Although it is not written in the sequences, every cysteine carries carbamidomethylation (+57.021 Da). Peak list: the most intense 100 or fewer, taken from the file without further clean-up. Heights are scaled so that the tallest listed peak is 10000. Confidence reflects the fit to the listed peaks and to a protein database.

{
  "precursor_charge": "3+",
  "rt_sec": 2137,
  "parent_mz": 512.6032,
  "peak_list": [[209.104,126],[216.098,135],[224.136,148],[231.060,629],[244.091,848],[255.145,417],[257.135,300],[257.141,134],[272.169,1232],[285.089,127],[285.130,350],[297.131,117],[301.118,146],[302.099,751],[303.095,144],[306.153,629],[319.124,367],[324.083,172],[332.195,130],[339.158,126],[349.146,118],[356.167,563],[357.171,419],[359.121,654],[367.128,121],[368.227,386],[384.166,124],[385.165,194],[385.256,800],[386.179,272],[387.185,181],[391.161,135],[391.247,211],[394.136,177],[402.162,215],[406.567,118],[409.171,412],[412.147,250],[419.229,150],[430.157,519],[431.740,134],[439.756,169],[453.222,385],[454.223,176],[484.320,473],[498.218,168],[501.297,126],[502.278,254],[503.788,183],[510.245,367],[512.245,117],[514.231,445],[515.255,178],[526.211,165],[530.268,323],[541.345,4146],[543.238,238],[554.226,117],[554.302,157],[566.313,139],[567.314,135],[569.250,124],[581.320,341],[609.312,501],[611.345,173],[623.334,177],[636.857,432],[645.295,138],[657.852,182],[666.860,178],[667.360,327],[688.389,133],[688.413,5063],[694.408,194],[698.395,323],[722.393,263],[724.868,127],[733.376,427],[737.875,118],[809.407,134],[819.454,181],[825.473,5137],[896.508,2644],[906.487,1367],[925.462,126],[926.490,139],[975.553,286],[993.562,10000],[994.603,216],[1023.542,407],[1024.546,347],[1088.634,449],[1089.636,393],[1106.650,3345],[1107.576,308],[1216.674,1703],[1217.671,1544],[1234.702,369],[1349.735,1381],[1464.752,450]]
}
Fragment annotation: {"209.104": "int. AH", "216.098": "int. DQ-28", "231.060": "int. DD", "244.091": "int. DQ", "255.145": "y2-17", "272.169": "y2", "302.099": "b3", "306.153": "int. PAH", "359.121": "int. DDQ", "368.227": "y3-17", "385.256": "y3", "402.162": "a4", "412.147": "b4-18", "430.157": "b4", "453.222": "int. PAHF", "454.223": "int. PAHF 13C", "484.320": "y4", "510.245": "int. PAHFG", "526.211": "b5-17", "541.345": "y5", "543.238": "b5", "609.312": "int. PAHFGV", "666.860": "y12-17^2", "688.413": "y6", "825.473": "y7", "896.508": "y8", "993.562": "y9", "1106.650": "y10", "1234.702": "y11", "1349.735": "y12", "1464.752": "y13"}
Putative peptide: ADDQLPAHFGVLPR (prob. 0.99)
Theoretical neutral mass: 1534.7892 Da | Precursor mass error: -0.9 ppm | Bonds covered: 12 of 13 | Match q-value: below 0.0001 | Protein: Conserved hypothetical cytosolic protein (CCNA_01109, A0A0H3C8N6) | Location: 346-359 | Measured neutral mass: 1534.788 Da | Stretches of unproven order: P13-R14

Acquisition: Species: Caulobacter vibrioides NA1000. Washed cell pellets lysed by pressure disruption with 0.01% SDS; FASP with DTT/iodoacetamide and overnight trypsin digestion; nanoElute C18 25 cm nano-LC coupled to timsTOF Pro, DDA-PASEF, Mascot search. Conditions of this sample: strain: NA1000; material: whole cells. Digestion: trypsin. The mass spectrometer used for acquisition was timsTOF Pro.